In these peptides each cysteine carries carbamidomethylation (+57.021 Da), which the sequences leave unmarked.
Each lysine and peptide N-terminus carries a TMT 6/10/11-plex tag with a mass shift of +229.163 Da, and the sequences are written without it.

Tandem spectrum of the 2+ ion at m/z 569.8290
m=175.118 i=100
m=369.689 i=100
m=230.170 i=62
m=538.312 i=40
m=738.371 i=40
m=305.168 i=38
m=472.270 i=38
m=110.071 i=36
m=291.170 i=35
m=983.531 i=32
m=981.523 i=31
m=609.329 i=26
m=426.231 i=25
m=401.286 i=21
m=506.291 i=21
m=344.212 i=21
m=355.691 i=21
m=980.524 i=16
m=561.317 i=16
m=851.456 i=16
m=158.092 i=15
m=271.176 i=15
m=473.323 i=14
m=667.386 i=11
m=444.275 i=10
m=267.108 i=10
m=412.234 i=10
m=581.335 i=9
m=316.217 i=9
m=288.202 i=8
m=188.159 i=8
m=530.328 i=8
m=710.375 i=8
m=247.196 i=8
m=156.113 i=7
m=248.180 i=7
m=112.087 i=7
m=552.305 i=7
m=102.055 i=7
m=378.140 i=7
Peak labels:
- y1 +R, 175.118
- y2 +I, 288.202
- y3 +I, 401.286
- y4 +E, 530.328
- y5 +H, 667.386
- b1 +N, 344.212
- b2 +Q, 472.270
- b3 +H, 609.329
- b4 +E, 738.371
- b4²⁺, 369.689
- b5 +I, 851.456
- b5²⁺, 426.231
- y1-NH3, 158.092
- y2-NH3, 271.176
- a1, 316.217
- a2, 444.275
- a3, 581.335
- a4, 710.375
- p-NH3²⁺, 561.317
- int. HE, 267.108
- Imm-E, 102.055
- Imm-H, 110.071
- Imm-R-NH3, 112.087
- intact tag, 230.170
Proposed peptide: NQHEIIR 0.99
Precursor mass error: -2.0 ppm; Backbone bonds with an ion: 6 of 6; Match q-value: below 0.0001; Species: Mus musculus; Residues the ladder does not order: none

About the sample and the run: The biological material was derived from Mus musculus. Sample details: material: CD4+ T cell blasts; extract: streptavidin affinity purification; mixed: p110δ-AviTag vs control pull-down, unstimulated vs TCR-stimulated. Peptides were produced with trypsin as the protease. Spectra were acquired by HCD fragmentation; the instrument was Q Exactive Plus.